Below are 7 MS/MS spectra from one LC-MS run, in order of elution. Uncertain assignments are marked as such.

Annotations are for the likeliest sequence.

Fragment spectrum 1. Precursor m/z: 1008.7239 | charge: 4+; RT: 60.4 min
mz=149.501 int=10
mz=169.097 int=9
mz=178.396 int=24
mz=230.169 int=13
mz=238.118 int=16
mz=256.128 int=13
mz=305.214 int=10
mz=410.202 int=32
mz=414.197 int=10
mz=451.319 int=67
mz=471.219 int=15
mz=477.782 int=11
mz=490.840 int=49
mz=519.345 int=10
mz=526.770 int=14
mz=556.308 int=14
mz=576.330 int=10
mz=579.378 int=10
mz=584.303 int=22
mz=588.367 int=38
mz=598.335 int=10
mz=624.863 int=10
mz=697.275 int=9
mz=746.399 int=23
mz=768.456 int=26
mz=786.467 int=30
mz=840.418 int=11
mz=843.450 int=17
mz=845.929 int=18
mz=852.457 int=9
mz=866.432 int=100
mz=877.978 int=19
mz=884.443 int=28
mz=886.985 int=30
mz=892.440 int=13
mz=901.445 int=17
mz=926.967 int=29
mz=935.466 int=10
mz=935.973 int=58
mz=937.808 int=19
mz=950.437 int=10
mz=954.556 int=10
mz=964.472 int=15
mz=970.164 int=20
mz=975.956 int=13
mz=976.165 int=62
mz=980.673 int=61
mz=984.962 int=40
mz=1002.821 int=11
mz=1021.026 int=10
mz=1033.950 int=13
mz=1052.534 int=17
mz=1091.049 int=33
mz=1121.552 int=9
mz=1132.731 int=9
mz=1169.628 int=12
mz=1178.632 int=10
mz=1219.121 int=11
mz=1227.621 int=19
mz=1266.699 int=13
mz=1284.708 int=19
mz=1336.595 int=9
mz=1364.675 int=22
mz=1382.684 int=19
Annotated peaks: y1 at 451.319; y3 at 980.673; y3++ at 490.840; y5++ at 624.863; y11++ at 1033.950; b2 at 519.345; b5 at 884.443; b7 at 1052.534; b11 at 1382.684; y9-H3PO4++ at 845.929; y11-H3PO4++ at 984.962; b3-H3PO4 at 588.367; b5-H3PO4 at 786.467; b5-H2O at 866.432; b7-H3PO4 at 954.556; b8-H2O at 1121.552; b11-H3PO4 at 1284.708; b11-H2O at 1364.675; int(PA) at 169.097; int(PAS-H2O) at 238.118; int(PAS) at 256.128; int(PTSQ) at 414.197; int(PTSQG) at 471.219; int(PTSQGI) at 584.303; whole tag at 305.214
Top hit: [+304.2071]-TLS[+79.9663]PTPASATAPTSQGIPT[+79.9663]S[+79.9663]DEEST[+79.9663]PK[+304.2071]K[+304.2071]
Probability: 45%
Lower-ranked matches: [+304.2071]-TLS[+79.9663]PTPASATAPTSQGIPT[+79.9663]S[+79.9663]DEES[+79.9663]TPK[+304.2071]K[+304.2071] (45%); something else (10%)

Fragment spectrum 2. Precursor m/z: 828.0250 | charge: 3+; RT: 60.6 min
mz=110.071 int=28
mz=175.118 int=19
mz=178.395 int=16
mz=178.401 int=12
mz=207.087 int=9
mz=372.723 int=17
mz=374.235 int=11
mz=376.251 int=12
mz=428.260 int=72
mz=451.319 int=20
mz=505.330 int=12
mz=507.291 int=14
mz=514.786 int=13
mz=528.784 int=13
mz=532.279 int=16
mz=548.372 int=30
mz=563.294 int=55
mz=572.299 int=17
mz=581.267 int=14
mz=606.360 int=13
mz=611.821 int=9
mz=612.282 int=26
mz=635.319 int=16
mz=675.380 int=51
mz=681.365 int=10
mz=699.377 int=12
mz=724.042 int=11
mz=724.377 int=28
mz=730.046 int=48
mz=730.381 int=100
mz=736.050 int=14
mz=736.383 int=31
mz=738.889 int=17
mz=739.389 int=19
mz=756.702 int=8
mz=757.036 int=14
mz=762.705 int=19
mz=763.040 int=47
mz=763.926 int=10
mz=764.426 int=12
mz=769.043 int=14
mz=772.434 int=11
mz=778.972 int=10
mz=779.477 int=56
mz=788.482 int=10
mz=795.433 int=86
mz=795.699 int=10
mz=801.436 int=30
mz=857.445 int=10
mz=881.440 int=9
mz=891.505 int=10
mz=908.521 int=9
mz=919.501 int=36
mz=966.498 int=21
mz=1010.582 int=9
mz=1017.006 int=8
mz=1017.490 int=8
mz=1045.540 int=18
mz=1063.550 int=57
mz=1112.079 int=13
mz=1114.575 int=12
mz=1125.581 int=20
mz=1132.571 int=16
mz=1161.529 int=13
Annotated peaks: y1 at 175.118; y4 at 428.260; y7 at 699.377; y11 at 1161.529; y11++ at 581.267; b1 at 376.251; b2 at 507.291; b3 at 606.360; y7-H2O at 681.365; y10-H3PO4 at 966.498; y11-H3PO4 at 1063.550; y11-H3PO4++ at 532.279; b4-H3PO4 at 675.380; b5-H3PO4 at 772.434; b6-H3PO4 at 919.501; b7-H3PO4++ at 528.784; b8-H3PO4++ at 612.282; H immonium at 110.071
Top hit: [+304.2071]-AMVS[+79.9663]PFHS[+79.9663]PPST[+79.9663]PSSPGVR
Probability: 60%
Lower-ranked matches: [+304.2071]-AMVS[+79.9663]PFHS[+79.9663]PPS[+79.9663]TPSSPGVR (30%); [+304.2071]-AMVS[+79.9663]PFHS[+79.9663]PPSTPSS[+79.9663]PGVR (5%)

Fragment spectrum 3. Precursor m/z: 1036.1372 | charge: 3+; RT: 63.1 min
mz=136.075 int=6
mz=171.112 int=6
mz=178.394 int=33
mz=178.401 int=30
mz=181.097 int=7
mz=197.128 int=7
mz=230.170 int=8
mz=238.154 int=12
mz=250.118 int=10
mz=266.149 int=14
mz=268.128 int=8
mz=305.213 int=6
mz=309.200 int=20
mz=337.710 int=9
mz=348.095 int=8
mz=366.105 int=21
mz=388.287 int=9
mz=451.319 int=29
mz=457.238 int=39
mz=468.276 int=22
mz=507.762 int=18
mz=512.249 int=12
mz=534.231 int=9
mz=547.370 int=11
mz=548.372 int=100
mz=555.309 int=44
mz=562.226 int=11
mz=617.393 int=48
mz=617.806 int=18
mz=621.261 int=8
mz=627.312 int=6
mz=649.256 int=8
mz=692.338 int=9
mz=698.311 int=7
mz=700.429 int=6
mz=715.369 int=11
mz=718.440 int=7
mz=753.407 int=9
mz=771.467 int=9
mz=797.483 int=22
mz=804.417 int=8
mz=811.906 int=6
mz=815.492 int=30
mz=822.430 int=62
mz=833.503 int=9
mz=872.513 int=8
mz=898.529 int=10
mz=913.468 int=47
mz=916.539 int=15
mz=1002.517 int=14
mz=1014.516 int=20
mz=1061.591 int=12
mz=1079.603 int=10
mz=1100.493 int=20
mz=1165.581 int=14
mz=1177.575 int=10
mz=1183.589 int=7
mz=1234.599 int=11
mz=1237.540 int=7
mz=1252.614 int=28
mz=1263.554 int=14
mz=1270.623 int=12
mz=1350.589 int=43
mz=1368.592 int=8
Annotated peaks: y1 at 451.319; y2 at 548.372; y3 at 715.369; y5 at 913.468; y5++ at 457.238; y6 at 1014.516; y6++ at 507.762; y7 at 1177.575; b1 at 468.276; b2 at 555.309; b4 at 753.407; b9 at 1368.592; y3-H3PO4 at 617.393; y3-H3PO4++ at 309.200; y4-H3PO4 at 718.440; y5-H3PO4 at 815.492; y6-H3PO4 at 916.539; y7-H3PO4 at 1079.603; b5-H3PO4 at 822.430; b7-H2O at 1100.493; b8-H3PO4 at 1183.589; b8-H2O at 1263.554; b9-H3PO4 at 1270.623; b9-H2O at 1350.589; int(PV) at 197.128; int(PTS[+79.9663]-H2O) at 348.095; int(PTS[+79.9663]) at 366.105; int(PTS[+79.9663]PV) at 562.226; Y immonium at 136.075; whole tag at 305.213
Top hit: [+304.2071]-YSPTS[+79.9663]PTYSPTS[+79.9663]PVYTPTS[+79.9663]PK[+304.2071]
Probability: 75%
Lower-ranked matches: [+304.2071]-YSPTS[+79.9663]PTYS[+79.9663]PTSPVYTPTS[+79.9663]PK[+304.2071] (10%); [+304.2071]-YSPTS[+79.9663]PTYSPT[+79.9663]SPVYTPTS[+79.9663]PK[+304.2071] (10%)

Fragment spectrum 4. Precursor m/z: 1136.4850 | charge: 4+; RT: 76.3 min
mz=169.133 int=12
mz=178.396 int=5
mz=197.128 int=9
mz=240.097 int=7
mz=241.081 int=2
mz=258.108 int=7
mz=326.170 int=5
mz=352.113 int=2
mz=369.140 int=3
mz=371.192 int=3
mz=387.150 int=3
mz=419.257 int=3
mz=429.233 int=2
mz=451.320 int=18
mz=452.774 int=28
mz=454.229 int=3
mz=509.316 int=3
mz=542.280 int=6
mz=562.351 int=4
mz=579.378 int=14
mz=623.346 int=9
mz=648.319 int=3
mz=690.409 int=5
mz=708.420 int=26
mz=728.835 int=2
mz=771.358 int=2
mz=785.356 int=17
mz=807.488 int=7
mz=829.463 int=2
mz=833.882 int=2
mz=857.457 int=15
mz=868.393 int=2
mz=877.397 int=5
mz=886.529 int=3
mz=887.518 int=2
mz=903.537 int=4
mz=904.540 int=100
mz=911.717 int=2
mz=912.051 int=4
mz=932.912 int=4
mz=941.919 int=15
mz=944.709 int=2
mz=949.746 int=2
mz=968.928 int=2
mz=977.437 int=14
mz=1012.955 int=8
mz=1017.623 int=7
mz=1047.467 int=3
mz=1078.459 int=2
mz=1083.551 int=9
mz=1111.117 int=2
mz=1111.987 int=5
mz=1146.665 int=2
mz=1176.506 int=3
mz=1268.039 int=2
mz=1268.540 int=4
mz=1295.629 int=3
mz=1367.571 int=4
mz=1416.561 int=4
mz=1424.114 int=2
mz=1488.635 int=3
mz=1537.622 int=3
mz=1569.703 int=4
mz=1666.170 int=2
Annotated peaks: y1 at 451.320; y2 at 579.378; y3 at 708.420; y4 at 807.488; y5 at 904.540; y5++ at 452.774; y6 at 1017.623; y6++ at 509.316; y7 at 1146.665; y14++ at 1047.467; y15++ at 1111.987; y16++ at 1176.506; b1 at 419.257; b3 at 623.346; b5 at 857.457; b5++ at 429.233; b7 at 1083.551; b7++ at 542.280; b9 at 1295.629; b9++ at 648.319; b11 at 1569.703; b11++ at 785.356; b12++ at 833.882; b13++ at 877.397; b14++ at 941.919; b15++ at 977.437; b16++ at 1012.955; y2-NH3 at 562.351; y3-H2O at 690.409; y5-H2O at 886.529; y5-NH3 at 887.518; b13-H2O++ at 868.393; b14-H2O++ at 932.912; b15-NH3++ at 968.928; a5 at 829.463; int(PV-CO) at 169.133; int(PV) at 197.128; int(EQ-H2O) at 240.097; int(EQ) at 258.108; int(PVE) at 326.170; int(EQE-H2O) at 369.140; int(IEQ) at 371.192; int(EQE) at 387.150; int(PVEQ) at 454.229
Top hit: [+304.2071]-NGFPHPEPDC[+57.0215]NPSEAAS[+79.9663]EES[+79.9663]NS[+79.9663]EIEQEIPVEQK[+304.2071]
Probability: 80%
Lower-ranked matches: something else (20%)

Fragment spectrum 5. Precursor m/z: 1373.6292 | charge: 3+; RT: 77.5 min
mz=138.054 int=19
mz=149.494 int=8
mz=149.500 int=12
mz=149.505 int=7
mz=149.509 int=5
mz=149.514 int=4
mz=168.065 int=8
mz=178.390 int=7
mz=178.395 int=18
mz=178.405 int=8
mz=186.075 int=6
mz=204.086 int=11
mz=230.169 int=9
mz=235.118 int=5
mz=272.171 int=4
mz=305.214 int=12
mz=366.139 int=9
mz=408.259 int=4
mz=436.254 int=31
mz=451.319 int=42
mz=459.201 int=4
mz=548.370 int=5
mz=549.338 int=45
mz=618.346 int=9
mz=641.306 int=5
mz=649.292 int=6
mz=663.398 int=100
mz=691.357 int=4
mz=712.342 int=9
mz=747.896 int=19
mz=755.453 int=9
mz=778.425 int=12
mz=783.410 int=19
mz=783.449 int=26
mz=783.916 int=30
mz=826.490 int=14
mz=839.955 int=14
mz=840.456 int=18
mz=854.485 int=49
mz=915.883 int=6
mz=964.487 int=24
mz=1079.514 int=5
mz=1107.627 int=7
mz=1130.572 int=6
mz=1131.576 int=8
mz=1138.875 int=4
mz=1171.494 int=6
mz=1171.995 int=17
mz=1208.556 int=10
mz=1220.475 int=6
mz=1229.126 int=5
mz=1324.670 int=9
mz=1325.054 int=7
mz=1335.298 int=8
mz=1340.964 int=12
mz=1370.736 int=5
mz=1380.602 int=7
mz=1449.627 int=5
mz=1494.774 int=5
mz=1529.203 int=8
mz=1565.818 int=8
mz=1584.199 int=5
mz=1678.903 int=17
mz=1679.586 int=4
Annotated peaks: y1 at 451.319; y3 at 663.398; y4 at 778.425; y6 at 964.487; y7 at 1079.514; y8 at 1208.556; y10 at 1380.602; y19++ at 1220.475; b1 at 436.254; b2 at 549.338; b4 at 783.449; b5 at 854.485; b8 at 1107.627; b9++ at 618.346; b11 at 1494.774; b11++ at 747.896; b12 at 1565.818; b12++ at 783.410; b13 at 1678.903; b13++ at 839.955; y11-H3PO4 at 1449.627; y14-H3PO4++ at 915.883; y19-H3PO4++ at 1171.494; a1 at 408.259; a4 at 755.453; a5 at 826.490; int(PH) at 235.118; int(QMQA) at 459.201; int(PGVQMQ) at 641.306; int(PEDAVH) at 649.292; whole tag at 305.214; b12++ isotope at 783.916; b13++ isotope at 840.456; y19-H3PO4++ isotope at 1171.995
Top hit: [+304.2071]-MLPHAPGVQMQAIPEDAVHEDS[+79.9663]GDEDGEDPDK[+304.2071] with an M+1 precursor
Probability: 99%

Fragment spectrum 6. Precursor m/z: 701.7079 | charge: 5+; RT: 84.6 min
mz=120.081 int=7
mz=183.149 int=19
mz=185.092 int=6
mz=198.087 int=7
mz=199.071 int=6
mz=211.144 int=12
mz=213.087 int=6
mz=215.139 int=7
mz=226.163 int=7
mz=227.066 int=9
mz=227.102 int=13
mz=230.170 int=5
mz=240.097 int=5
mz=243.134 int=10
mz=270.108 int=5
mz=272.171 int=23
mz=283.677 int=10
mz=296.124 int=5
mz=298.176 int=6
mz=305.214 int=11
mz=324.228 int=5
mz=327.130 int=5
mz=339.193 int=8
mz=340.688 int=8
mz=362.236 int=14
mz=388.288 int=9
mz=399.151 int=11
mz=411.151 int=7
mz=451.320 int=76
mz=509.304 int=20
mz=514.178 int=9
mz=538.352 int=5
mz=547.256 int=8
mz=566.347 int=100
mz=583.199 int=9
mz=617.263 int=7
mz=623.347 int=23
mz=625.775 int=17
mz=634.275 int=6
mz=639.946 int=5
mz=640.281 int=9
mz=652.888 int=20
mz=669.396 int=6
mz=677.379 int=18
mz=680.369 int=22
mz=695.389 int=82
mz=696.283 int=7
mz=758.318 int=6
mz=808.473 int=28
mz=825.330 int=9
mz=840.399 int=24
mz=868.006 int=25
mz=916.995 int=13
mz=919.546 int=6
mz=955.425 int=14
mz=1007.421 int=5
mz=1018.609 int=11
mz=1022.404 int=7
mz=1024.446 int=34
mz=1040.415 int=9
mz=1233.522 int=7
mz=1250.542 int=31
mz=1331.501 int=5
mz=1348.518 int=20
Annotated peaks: y1 at 451.320; y1++ at 226.163; y2 at 566.347; y2++ at 283.677; y3 at 695.389; y4 at 808.473; y6 at 1018.609; b1 at 362.236; b2 at 509.304; b3 at 623.347; b4 at 680.369; b5 at 840.399; b6 at 955.425; b9 at 1348.518; y3-H2O at 677.379; y3-H2O++ at 339.193; b7-H3PO4 at 1024.446; b9-H3PO4 at 1250.542; b9-NH3 at 1331.501; int(PL-CO) at 183.149; int(PD-CO) at 185.092; int(PL) at 211.144; int(PD) at 213.087; int(LE-CO) at 215.139; int(PE) at 227.102; int(LE) at 243.134; int(PDG) at 270.108; int(PLL) at 324.228; int(EPDG) at 399.151; int(PDGED) at 514.178; F immonium at 120.081; whole tag at 305.214
Top hit: [+304.2071]-GFNGC[+57.0215]DS[+79.9663]PEPDGEDSLEQS[+79.9663]PLLEDK[+304.2071] with an M+1 precursor
Probability: 50%
Lower-ranked matches: [+304.2071]-GFNGC[+57.0215]DS[+79.9663]PEPDGEDS[+79.9663]LEQSPLLEDK[+304.2071] with an M+1 precursor (45%)

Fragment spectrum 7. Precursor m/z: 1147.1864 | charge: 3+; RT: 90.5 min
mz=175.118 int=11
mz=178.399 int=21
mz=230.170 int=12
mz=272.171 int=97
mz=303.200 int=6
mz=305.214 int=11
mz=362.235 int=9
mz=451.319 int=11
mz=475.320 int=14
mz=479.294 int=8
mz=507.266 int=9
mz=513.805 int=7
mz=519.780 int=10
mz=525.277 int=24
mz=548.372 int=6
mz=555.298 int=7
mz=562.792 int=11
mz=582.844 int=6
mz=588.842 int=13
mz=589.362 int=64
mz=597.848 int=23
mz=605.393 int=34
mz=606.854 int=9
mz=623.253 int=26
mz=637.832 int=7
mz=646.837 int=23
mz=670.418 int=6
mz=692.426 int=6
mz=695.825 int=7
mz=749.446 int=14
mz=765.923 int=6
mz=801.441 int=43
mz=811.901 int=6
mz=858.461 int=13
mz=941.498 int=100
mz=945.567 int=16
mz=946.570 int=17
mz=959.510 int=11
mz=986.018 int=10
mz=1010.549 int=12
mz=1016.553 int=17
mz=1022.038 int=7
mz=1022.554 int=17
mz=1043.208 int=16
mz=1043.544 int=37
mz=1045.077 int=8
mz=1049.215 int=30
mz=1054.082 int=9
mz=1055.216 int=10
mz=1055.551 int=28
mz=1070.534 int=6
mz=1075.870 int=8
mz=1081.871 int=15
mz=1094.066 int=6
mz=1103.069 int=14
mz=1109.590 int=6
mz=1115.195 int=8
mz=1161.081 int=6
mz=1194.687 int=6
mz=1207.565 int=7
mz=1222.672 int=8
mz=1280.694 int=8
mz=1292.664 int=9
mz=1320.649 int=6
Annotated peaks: y1 at 175.118; y2 at 272.171; y5 at 623.253; y6 at 1055.551; y9++ at 695.825; b1 at 362.235; b2 at 475.320; b3 at 589.362; b5 at 801.441; b6 at 858.461; b9 at 1207.565; b10 at 1320.649; y5-H3PO4 at 525.277; y6-H3PO4++ at 479.294; y7-H3PO4++ at 562.792; y9-H3PO4 at 1292.664; y9-H3PO4++ at 646.837; b7-H3PO4 at 941.498; b9-H3PO4 at 1109.590; b10-H3PO4 at 1222.672; whole tag at 305.214
Top hit: [+304.2071]-GLNPDGT[+79.9663]PALSTLGGFS[+79.9663]PAS[+79.9663]K[+304.2071]PSS[+79.9663]PR
Probability: 75%
Lower-ranked matches: [+304.2071]-GLNPDGT[+79.9663]PALS[+79.9663]TLGGFSPAS[+79.9663]K[+304.2071]PSS[+79.9663]PR (5%); [+304.2071]-GLNPDGT[+79.9663]PALSTLGGFS[+79.9663]PAS[+79.9663]K[+304.2071]PS[+79.9663]SPR (5%); something else (15%)

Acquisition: Sampled organism(s): Homo sapiens. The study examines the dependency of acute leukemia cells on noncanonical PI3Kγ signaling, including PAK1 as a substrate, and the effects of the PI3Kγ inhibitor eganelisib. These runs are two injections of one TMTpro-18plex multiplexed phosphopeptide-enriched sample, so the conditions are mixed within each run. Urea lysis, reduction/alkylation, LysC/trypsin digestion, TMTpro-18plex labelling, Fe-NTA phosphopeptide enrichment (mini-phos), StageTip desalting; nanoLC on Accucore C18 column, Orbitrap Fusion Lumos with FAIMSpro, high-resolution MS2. Experimental condition: extract: phosphopeptide enrichment (Fe-NTA). The proteins had been digested by trypsin. Which instrument and fragmentation? Orbitrap Fusion Lumos and HCD.